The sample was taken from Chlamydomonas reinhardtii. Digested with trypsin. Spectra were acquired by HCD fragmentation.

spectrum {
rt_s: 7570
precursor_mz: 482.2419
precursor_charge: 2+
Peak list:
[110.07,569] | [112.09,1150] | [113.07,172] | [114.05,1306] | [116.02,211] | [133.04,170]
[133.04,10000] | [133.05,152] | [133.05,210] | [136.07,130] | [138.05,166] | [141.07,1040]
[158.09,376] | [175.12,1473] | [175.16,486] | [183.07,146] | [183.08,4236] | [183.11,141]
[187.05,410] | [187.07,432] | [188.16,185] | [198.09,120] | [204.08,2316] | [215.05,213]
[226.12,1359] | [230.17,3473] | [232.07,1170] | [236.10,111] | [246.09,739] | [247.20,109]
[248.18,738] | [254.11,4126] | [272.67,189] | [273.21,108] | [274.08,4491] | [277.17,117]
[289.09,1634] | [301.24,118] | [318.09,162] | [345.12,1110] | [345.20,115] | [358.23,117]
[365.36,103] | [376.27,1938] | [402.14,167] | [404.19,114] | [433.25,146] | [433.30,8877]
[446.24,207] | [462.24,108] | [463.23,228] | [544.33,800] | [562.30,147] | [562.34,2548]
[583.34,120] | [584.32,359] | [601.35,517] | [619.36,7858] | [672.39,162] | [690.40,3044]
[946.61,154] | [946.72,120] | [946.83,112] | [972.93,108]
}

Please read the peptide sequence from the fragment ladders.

With m/z 482.2419 and charge 2+, the precursor has a neutral mass of 962.469 Da.

With water plus a proton (19.018) as the starting point, the y ladder from the C-terminus reads:
y1 376.27: +357.25 = K(+229.16)
y2 433.30: +57.03 = G
y3 562.34: +129.04 = E
y4 619.36: +57.02 = G
y5 690.40: +71.04 = A
Step from the last y ion to MH+: 273.08 = an unread stretch

b ions: N-terminus first, starting mass one proton (1.007):
b1 114.05: +113.04 = A with the terminal +42.01
b2 274.08: +160.03 = C(+57.02)
b3 345.12: +71.04 = A
b4 402.14: +57.02 = G
From the last b ion to the whole peptide (MH+, less water): 543.33 = a mass that would fit K(+229.16) + W

This spectrum was matched to (ac)-AC(cam)AGEGK(tmt), which has a computed mass of 962.469 Da.

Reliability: 0.99
Peak identities:
- 114.05: b1+
- 133.04: imm C(cam)
- 187.07: GE internal
- 204.08: C(cam)A-CO internal
- 230.17: intact tag
- 232.07: C(cam)A internal
- 246.09: a2+
- 274.08: b2+
- 289.09: C(cam)AG internal
- 345.12: b3+
- 376.27: y1+
- 402.14: b4+
- 433.30: y2+
- 544.33: y3-H2O+
- 562.34: y3+
- 601.35: y4-H2O+
- 619.36: y4+
- 672.39: y5-H2O+
- 690.40: y5+